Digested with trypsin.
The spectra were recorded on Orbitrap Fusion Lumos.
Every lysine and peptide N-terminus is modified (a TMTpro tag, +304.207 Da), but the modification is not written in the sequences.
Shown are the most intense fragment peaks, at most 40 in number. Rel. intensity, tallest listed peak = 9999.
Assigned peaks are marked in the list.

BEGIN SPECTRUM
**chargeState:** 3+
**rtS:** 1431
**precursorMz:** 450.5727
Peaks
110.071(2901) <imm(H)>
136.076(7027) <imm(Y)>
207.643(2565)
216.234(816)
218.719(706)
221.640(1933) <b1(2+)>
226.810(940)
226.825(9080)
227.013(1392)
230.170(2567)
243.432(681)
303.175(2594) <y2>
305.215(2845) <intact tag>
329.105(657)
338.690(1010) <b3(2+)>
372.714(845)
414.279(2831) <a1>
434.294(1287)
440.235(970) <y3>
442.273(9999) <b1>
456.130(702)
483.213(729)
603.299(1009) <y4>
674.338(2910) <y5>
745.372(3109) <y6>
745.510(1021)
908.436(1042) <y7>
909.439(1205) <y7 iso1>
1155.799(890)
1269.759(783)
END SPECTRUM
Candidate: HYAAYHQR (confident)
Mods: only the fixed ones
Elemental formula: C55[13C]7H89N17[15N]2O15
Explained intensity: 62%
Bonds covered: 6 of 7